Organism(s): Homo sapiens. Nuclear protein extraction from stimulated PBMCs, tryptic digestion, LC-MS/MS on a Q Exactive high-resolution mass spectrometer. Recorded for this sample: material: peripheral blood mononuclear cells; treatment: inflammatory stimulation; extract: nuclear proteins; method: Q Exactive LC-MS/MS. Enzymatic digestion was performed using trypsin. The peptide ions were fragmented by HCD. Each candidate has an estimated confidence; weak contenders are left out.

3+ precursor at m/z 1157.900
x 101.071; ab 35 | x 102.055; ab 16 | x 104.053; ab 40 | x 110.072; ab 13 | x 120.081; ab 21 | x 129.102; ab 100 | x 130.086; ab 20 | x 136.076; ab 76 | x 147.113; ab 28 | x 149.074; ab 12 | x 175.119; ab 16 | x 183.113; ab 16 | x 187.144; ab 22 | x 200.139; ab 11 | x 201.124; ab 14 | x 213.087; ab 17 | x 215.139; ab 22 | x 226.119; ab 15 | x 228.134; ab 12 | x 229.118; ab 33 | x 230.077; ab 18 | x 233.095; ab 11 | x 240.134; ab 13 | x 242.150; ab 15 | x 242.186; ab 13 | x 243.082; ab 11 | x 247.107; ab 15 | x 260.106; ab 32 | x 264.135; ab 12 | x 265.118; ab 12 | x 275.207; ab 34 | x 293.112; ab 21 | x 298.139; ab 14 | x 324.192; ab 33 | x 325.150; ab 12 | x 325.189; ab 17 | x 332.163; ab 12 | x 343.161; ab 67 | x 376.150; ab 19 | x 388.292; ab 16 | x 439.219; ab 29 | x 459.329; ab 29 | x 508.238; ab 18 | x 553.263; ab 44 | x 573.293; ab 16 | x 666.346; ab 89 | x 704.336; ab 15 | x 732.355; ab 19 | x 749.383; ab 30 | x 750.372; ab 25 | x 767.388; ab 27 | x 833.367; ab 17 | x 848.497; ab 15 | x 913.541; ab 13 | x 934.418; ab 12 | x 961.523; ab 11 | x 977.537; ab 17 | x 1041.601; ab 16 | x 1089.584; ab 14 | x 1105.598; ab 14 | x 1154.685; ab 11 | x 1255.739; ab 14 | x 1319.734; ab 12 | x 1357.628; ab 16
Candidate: Q(+0.98)VLDNLTMEKSDLEMQYETLQEELMALKK (confidence 35%); alternatively QVLDNLTMEKSDLEMQ(+0.98)YETLQEELMALKK (confidence 25%); alternatively QVLDN(+0.98)LTMEKSDLEMQYETLQEELMALKK (confidence 15%); alternatively QVLDNLTMEKSDLEMQYETLQEELMALKK as its M+1 isotope (confidence 5%); alternatively none of these (confidence 20%)
Source protein: Keratin, type I cytoskeletal 9 (KRT9, P35527)
Ion assignments for the first candidate: 101.071 imm Q, 102.055 a1, 104.053 imm M, 129.102 y1-H2O, 130.086 y1-NH3, 136.076 imm Y, 147.113 y1, 201.124 a2, 229.118 b2, 275.207 y2, 324.192 b3-H2O, 343.161 internal LDN, 388.292 y3, 439.219 b4-H2O, 459.329 y4, 553.263 b5-H2O, 666.346 b6-H2O, 767.388 b7-H2O, 1357.628 b12-H2O